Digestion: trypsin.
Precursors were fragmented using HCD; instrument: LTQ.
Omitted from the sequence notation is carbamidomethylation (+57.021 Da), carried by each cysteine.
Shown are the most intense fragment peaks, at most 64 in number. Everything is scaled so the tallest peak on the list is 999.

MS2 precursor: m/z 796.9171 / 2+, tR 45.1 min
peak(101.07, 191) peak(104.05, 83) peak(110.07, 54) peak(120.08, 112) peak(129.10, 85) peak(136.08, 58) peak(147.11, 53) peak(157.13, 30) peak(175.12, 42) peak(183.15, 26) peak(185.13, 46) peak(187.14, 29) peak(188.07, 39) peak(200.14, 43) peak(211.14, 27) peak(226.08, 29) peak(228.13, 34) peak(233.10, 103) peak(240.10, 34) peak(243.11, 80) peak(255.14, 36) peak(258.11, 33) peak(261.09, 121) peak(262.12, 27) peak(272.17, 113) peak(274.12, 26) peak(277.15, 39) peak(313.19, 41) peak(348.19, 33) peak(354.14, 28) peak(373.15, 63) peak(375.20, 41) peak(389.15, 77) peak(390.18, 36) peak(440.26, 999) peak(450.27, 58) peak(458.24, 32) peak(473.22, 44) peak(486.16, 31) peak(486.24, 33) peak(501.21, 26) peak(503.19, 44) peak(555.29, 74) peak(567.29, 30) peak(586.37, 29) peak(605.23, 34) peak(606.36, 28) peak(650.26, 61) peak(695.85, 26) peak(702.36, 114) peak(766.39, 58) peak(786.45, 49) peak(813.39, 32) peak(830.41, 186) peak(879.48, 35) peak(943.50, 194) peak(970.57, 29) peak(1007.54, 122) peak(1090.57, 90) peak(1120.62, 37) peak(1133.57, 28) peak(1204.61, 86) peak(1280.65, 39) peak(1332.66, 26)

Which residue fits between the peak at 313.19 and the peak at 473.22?
A difference of 160.03 is observed; it matches cysteine (C) with carbamidomethylation, residue mass 160.03.

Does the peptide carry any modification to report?
No.

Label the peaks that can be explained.
147.11: y1 +K
450.27: y4 +GFV
606.36: y6 +GV
766.39: y7 +C
879.48: y8 +I
1007.54: y10 +GA
1120.62: y11 +L
1280.65: y12 +C
185.13: b2 +IA
313.19: b3 +Q
473.22: b4 +C
129.10: y1-18
157.13: a2
101.07: imm(Q)
120.08: imm(F)

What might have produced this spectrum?
1. IAQCLGAICGVGFVK (firm, 99%)

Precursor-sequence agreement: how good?
The computed m/z is 796.9180; the error is therefore -1.1 ppm.

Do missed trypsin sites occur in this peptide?
No, none.